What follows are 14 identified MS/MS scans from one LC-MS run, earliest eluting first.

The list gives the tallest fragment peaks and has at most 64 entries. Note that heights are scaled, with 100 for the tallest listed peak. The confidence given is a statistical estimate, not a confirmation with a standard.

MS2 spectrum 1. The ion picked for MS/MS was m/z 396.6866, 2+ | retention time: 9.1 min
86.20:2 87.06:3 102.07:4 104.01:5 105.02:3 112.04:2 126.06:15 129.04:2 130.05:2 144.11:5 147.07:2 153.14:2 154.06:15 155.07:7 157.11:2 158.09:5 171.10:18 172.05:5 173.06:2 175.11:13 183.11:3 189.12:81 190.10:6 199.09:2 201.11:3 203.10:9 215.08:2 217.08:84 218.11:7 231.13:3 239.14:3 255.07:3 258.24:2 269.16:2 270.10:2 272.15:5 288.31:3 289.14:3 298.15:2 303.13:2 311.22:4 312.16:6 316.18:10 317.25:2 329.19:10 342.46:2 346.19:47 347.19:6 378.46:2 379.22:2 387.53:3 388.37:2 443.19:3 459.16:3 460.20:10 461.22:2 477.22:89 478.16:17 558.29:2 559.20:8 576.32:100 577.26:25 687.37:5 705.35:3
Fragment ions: y1 175.11; y3 346.19; y4 477.22; y4(2+) 239.14; y5 576.32; y6 705.35; b2 217.08; b3 316.18; y1-18 157.11; y1-17 158.09; y2-17 272.15; y3-17 329.19; y4-17 460.20; y5-18 558.29; y6-18 687.37; b2-18 199.09; b3-18 298.15; a2 189.12; immonium M 104.01; y4-17 M+1 461.22; y4 M+1 478.16; y5 M+1 577.26
Match: SEVMGNR (99%)
Protein match: ABC transporter related (Ccel_0966, B8I968); Observed mass: 791.359 Da; Residues whose order the peaks leave open: G5-N6

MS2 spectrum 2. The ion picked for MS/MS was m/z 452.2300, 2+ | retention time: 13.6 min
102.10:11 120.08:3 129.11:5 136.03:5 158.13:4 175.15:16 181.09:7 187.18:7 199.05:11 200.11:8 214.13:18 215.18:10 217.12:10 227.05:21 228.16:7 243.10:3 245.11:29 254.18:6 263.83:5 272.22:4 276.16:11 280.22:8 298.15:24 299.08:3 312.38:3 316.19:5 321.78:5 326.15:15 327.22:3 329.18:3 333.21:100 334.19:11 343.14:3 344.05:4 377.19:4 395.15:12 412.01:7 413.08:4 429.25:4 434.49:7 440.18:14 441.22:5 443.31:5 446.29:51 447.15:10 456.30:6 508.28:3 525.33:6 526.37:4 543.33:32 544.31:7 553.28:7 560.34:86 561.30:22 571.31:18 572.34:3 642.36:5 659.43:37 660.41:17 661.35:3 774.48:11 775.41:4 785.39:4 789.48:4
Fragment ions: y1 175.15; y2 276.16; y3 333.21; y4 446.29; y5 560.34; y6 659.43; y7 774.48; b2 245.11; b5 571.31; y1-17 158.13; y4-17 429.25; y6-17 642.36; b2-18 227.05; b3-18 326.15; b4-18 440.18; b5-18 553.28; a1 102.10; a2 217.12; y5-17 or a5 543.33; y4 M+1 447.15; y5 M+1 561.30; b5 M+1 572.34; y6 M+1 660.41; y7 M+1 775.41
Match: EDVNLGTR (99%)
Protein match: Phosphopentomutase (deoB, B8I0G9); Observed mass: 902.445 Da; Residues whose order the peaks leave open: none

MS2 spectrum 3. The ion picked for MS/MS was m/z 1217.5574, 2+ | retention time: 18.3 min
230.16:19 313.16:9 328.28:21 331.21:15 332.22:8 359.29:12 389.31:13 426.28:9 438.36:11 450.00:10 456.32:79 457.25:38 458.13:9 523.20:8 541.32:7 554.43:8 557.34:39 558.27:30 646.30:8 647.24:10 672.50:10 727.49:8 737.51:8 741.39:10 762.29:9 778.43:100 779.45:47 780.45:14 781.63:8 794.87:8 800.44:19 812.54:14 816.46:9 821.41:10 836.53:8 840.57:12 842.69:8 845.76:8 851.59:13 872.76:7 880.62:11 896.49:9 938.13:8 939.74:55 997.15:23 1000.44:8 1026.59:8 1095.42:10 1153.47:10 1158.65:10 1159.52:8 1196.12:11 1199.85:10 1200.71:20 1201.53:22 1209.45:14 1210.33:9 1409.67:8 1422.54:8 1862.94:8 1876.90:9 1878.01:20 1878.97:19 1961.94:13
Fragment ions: y3 359.29; y4 456.32; y5 557.34; y7 727.49; y17 1876.90; b2 230.16; b3 331.21; b9 1026.59; b17 1878.01; b17(2+) 939.74; y4-18 438.36; b3-18 313.16; b4-18 426.28; b5-17 541.32; b18-17 1961.94; b17 M+1 1878.97
Match: TQTINPENQNDEGHEAVTPPDK (90%)
Protein match: Uncharacterized protein (Ccel_0698, B8I7S0); Observed mass: 2433.100 Da; Residues whose order the peaks leave open: T1-Q2, I4-N5, P6-Q9, N10-E15, A16-V17, P20-K22

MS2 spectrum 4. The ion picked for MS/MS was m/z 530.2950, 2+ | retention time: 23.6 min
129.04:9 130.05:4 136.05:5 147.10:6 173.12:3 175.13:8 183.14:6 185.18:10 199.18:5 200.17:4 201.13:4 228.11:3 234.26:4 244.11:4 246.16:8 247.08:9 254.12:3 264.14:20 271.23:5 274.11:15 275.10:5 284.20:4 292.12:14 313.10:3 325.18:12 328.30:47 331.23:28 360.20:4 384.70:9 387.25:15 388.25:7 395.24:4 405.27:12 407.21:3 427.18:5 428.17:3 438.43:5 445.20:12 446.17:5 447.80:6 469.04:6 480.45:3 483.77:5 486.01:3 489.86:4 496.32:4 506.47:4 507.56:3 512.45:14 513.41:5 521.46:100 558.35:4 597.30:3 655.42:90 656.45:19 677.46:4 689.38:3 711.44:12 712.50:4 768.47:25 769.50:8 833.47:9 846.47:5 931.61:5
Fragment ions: y1 147.10; y2 234.26; y3 331.23; y4 445.20; y5 558.35; y6 655.42; y6(2+) 328.30; y7 768.47; y7(2+) 384.70; y8 931.61; b2 292.12; b3 405.27; y1-18 129.04; y4-18 427.18; b2-18 274.11; b3-18 387.25; b5-18 597.30; b6-18 711.44; a2 264.14; precursor-18(2+) 521.46; immonium Y 136.05; y4 M+1 446.17; y6 M+1 656.45; y7 M+1 769.50
Match: QYLPINPSK (99%)
Protein match: Collagenase and related protease-like protein (Ccel_1040, B8I9E2); Observed mass: 1058.575 Da; Residues whose order the peaks leave open: none

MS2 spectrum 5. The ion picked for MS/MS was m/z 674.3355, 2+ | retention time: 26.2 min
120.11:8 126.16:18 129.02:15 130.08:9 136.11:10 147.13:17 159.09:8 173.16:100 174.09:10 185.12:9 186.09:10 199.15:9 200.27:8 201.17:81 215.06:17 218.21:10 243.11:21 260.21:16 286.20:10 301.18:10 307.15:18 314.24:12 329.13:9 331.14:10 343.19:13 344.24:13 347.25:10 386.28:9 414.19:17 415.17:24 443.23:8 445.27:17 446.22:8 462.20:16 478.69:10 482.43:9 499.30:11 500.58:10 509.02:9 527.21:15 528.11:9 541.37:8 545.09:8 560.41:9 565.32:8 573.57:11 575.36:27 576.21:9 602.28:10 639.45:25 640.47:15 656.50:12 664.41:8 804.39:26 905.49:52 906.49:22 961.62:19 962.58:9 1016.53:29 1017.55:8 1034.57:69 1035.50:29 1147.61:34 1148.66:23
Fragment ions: y1 147.13; y2 218.21; y3 347.25; y4 462.20; y5 575.36; y7 804.39; y8 905.49; y9 1034.57; y10 1147.61; b2 201.17; b3 314.24; b4 443.23; y4-17 445.27; y9-18 1016.53; a2 173.16; a3 286.20; y5 M+1 576.21; y8 M+1 906.49; y9-18 M+1 1017.55; y9 M+1 1035.50; y10 M+1 1148.66
Match: SLIETNDIDEAK (99%)
Protein match: Signal transduction histidine kinase regulating citrate/malate metabolism (Ccel_2269, B8I4V2); Observed mass: 1346.656 Da; Residues whose order the peaks leave open: S1-L2, N6-D7

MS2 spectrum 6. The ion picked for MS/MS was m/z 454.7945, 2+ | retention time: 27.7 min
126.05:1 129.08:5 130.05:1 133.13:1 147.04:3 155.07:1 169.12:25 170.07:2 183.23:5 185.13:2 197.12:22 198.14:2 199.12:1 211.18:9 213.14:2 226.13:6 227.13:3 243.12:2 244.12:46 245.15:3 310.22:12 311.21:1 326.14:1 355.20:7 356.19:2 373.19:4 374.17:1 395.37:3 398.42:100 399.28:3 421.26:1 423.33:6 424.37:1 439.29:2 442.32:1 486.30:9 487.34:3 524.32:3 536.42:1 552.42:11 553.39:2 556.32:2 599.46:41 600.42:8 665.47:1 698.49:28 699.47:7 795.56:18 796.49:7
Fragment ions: y1 147.04; y2 244.12; y3 373.19; y4 486.30; y5 599.46; y6 698.49; y7 795.56; y7(2+) 398.42; b2 211.18; b3 310.22; b4 423.33; b5 536.42; b6 665.47; y1-18 129.08; y2-18 226.13; y3-18 355.20; a2 183.23; a4 395.37; y3 M+1 374.17; b4 M+1 424.37; y4 M+1 487.34; y5 M+1 600.42; y6 M+1 699.47; y7 M+1 796.49
Match: IPVIIEPK (99%)
Protein match: Uncharacterized protein (Ccel_2072, B8I3Y4); Observed mass: 907.574 Da; Residues whose order the peaks leave open: none

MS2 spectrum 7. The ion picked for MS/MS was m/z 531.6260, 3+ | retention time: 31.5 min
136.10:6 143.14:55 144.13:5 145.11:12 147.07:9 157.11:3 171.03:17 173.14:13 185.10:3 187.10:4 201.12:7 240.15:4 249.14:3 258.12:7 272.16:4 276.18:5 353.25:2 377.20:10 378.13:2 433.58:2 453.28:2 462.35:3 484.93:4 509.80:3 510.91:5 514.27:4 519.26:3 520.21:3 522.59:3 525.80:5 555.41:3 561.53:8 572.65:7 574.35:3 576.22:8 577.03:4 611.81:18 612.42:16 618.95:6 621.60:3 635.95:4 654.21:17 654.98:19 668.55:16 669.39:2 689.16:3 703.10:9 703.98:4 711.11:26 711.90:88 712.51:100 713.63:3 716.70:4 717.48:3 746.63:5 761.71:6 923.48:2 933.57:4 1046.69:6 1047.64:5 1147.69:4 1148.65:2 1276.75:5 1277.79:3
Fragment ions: y1 147.07; y2 276.18; y3 377.20; y7 923.48; y9(2+) 576.22; y10(2+) 611.81; y11(2+) 668.55; y12(2+) 711.90; b2 171.03; b6 555.41; y12-18(2+) 703.10; b3-18 240.15; b4-18 353.25; a2 143.14; immonium Y 136.10; y3 M+1 378.13
Match: AVSLAIDRNYITEK (99%)
Protein match: Extracellular solute-binding protein family 5 (Ccel_0044, B8I3V5); Observed mass: 1591.856 Da; Residues whose order the peaks leave open: A1-V2, R8-I11

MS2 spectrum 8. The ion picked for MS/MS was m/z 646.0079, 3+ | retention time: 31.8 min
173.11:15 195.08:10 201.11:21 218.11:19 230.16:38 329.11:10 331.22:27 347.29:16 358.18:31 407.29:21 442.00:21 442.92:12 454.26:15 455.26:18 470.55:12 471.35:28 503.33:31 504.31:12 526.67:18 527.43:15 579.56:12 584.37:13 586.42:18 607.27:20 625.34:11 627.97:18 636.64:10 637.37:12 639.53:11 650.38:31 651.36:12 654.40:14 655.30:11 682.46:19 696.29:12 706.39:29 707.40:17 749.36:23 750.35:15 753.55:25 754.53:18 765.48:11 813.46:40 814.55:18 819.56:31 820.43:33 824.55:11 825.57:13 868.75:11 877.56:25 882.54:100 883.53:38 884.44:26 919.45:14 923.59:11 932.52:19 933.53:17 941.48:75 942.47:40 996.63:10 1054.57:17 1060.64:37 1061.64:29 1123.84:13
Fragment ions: y2 218.11; y3 347.29; y5 503.33; y6 650.38; y7 813.46; y7(2+) 407.29; y8 884.44; y9 941.48; y9(2+) 471.35; y10 1054.57; y13(2+) 706.39; y16(2+) 868.75; b2 201.11; b6 654.40; b7 753.55; b8 882.54; b8(2+) 442.00; b6-17 637.37; a2 173.11; y5 M+1 504.31; y6 M+1 651.36; y7 M+1 814.55; b8 M+1 883.53; y9 M+1 942.47
Match: VTVKPEVELGAYM(+15.99)GVEAK (99%)
Protein match: Trigger factor (tig, B8I8F4); Observed mass: 1935.002 Da; Residues whose order the peaks leave open: V1-T2, V3-P5, G14-V15, A17-K18

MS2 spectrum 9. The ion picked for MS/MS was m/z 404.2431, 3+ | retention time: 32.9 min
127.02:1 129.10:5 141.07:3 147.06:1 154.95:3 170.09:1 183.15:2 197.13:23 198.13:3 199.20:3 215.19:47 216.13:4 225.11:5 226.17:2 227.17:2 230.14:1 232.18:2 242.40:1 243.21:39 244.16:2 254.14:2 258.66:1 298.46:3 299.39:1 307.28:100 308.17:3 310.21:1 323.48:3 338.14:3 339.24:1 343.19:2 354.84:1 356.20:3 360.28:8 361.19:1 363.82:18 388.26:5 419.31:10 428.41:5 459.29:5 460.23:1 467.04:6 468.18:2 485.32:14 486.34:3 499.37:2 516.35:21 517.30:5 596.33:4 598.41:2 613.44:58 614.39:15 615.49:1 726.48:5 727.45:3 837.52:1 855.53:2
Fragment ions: y3 360.28; y4 459.29; y5 516.35; y6 613.44; y6(2+) 307.28; y7 726.48; y7(2+) 363.82; y8 855.53; y8(2+) 428.41; b2 243.21; b3 356.20; b4 485.32; b5 598.41; y1-18 129.10; y8-18(2+) 419.31; b2-18 225.11; a2 215.19; y3 M+1 361.19; y4 M+1 460.23; b4 M+1 486.34; y5 M+1 517.30; y6 M+1 614.39; y7 M+1 727.45
Match: ELLELPGVGRK (99%)
Protein match: Endonuclease III (nth, B8I392); Observed mass: 1209.707 Da; Residues whose order the peaks leave open: E1-L2, G9-K11

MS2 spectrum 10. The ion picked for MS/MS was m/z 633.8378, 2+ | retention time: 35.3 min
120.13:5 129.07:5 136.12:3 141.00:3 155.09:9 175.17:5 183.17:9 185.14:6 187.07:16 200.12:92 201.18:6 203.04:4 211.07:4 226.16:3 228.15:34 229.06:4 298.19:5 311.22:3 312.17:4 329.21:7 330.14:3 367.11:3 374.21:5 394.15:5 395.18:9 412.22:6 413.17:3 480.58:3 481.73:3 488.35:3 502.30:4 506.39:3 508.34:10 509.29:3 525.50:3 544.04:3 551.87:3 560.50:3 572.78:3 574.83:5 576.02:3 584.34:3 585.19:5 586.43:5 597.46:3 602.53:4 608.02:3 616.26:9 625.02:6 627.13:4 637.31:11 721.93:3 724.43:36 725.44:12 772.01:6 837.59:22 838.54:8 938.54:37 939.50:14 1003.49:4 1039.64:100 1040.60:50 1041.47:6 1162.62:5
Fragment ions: y1 175.17; y3 395.18; y4 508.34; y5 637.31; y6 724.43; y7 837.59; y8 938.54; y9 1039.64; b2 228.15; b3 329.21; b2-17 211.07; b3-18 311.22; b3-17 312.17; b4-18 412.22; a2 200.12; precursor-18(2+) 625.02; immonium Y 136.12; y4 M+1 509.29; y6 M+1 725.44; y7 M+1 838.54; y8 M+1 939.50; y9 M+1 1040.60
Match: NITTLSELGYR (99%)
Protein match: Flavoprotein (Ccel_3188, B8I0F2); Observed mass: 1265.661 Da; Residues whose order the peaks leave open: N1-I2, G9-Y10

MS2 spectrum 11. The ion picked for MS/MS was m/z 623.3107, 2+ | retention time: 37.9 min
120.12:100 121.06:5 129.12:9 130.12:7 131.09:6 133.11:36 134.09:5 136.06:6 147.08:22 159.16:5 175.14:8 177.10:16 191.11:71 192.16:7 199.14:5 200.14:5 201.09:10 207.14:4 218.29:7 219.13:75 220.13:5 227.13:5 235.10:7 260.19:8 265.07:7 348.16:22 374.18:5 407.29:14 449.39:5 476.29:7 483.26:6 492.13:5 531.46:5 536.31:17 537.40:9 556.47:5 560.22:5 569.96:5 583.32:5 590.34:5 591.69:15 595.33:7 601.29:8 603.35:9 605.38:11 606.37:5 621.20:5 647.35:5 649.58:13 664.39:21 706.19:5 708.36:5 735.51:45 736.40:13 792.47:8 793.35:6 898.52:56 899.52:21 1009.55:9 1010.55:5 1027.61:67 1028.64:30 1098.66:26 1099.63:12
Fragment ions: y1 147.08; y2 260.19; y3 407.29; y4 536.31; y5 664.39; y6 735.51; y7 898.52; y8 1027.61; y9 1098.66; b2 219.13; b3 348.16; y1-18 129.12; y5-17 647.35; y8-18 1009.55; b2-18 201.09; a2 191.11; a4 483.26; immonium Y 136.06; y6 M+1 736.40; y7 M+1 899.52; y8 M+1 1028.64
Match: FAEYAQEFIK (99%)
Protein match: Homocysteine S-methyltransferase (Ccel_1861, B8I366); Observed mass: 1244.607 Da; Residues whose order the peaks leave open: none

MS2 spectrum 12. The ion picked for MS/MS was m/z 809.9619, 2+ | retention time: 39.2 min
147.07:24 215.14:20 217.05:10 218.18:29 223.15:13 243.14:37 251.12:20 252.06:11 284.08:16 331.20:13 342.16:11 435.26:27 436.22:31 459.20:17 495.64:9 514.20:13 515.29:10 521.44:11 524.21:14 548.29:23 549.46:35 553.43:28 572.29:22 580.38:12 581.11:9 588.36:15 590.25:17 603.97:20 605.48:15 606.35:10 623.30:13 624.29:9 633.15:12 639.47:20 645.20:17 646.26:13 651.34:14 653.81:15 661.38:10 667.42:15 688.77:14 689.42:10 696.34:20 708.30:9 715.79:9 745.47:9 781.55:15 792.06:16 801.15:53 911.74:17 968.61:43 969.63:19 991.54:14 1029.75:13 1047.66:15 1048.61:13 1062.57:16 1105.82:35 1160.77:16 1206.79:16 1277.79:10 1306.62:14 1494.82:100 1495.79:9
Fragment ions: y1 147.07; y2 218.18; y3 331.20; y4 459.20; y5 572.29; y8 911.74; y9 968.61; y10 1105.82; y10(2+) 553.43; y11 1206.79; y11(2+) 603.97; y12 1277.79; y12(2+) 639.47; y14(2+) 745.47; b2 243.14; b3 342.16; b5 514.20; b6 651.34; b7 708.30; b10 1047.66; b11 1160.77; y6-18 667.42; a2 215.14; a6 623.30; precursor-18(2+) 801.15; y9 M+1 969.63
Match: ELVATHGPELLQLAK (99%)
Protein match: Homoserine dehydrogenase (Ccel_1452, B8I1Y0); Observed mass: 1617.909 Da; Residues whose order the peaks leave open: P8-L10

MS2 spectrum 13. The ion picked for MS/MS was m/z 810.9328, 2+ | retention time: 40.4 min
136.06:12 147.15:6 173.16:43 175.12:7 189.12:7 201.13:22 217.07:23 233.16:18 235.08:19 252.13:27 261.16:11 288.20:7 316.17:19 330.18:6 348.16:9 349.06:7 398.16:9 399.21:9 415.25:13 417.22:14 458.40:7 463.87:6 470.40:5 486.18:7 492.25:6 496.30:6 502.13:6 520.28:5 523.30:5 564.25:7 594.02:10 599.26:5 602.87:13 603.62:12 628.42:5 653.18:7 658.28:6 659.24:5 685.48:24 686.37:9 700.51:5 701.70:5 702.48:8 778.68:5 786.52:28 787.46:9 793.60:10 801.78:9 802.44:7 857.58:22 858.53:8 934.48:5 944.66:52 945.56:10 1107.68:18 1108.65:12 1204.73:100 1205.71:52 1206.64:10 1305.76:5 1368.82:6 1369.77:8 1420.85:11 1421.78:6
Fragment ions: y1 175.12; y4 458.40; y6 628.42; y7 685.48; y8 786.52; y9 857.58; y10 944.66; y11 1107.68; y12 1204.73; y12(2+) 602.87; y14 1420.85; b2 201.13; b3 316.17; b4 417.22; y10-18(2+) 463.87; y12-18(2+) 594.02; b5-18 496.30; a2 173.16; precursor-18(2+) 801.78; immonium Y 136.06; y7 M+1 686.37; y8 M+1 787.46; y9 M+1 858.53; y10 M+1 945.56; y11 M+1 1108.65; y12 M+1 1205.71; y14 M+1 1421.78
Match: SIDTPYSATGGIAVLR (99%)
Protein match: Dihydroxy-acid dehydratase (ilvD, B8I5A9); Observed mass: 1619.851 Da; Residues whose order the peaks leave open: S1-I2, G11-I12, A13-L15

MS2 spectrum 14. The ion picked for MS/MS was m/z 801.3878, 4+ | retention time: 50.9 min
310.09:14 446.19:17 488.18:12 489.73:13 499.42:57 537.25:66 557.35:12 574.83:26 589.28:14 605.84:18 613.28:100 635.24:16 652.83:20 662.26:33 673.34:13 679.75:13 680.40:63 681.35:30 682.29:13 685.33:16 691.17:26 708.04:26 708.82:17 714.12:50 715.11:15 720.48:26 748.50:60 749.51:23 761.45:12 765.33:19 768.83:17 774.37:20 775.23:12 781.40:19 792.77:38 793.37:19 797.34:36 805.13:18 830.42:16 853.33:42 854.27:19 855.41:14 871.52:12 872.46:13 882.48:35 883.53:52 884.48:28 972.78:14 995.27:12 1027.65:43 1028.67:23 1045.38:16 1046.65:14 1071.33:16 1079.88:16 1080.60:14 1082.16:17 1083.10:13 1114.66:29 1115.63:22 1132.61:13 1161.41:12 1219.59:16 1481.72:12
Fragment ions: y2 310.09; y6 680.40; y7 781.40; y8 882.48; y9 1045.38; y10 1132.61; y11 1219.59; y13 1481.72; b14(2+) 679.75; b15(2+) 748.50; b15(3+) 499.42; b16(2+) 805.13; b16(3+) 537.25; b17(3+) 574.83; b18(3+) 613.28; b19(3+) 662.26; b20(3+) 691.17; b21(2+) 1079.88; b22(2+) 1161.41; y17(2+) or y27(3+) 972.78; y6 M+1 681.35
Match: STVKGADRASGDNVHIIDFSSYTTPGTDYK (90%)
Protein match: Glucanase (Ccel_0732, B8I7V4); Observed mass: 3201.522 Da; Residues whose order the peaks leave open: S1-V14, P25-D28, Y29-K30

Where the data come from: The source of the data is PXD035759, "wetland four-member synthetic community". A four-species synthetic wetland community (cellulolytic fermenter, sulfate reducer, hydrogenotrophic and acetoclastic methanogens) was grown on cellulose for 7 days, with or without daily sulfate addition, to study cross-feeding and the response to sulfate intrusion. Sample conditions: organism: Ruminiclostridium cellulolyticum + Desulfovibrio vulgaris + Methanospirillum hungatei + Methanosaeta concilii; strain: H10 + Hildenborough + JF-1 + GP6; material: cells (quad-culture cell pellet); medium: modified VM medium with 10 g/L cellulose. The protease used was trypsin. Acquired on LTQ Orbitrap Elite with HCD. Fragment tolerance: 0.5 m/z.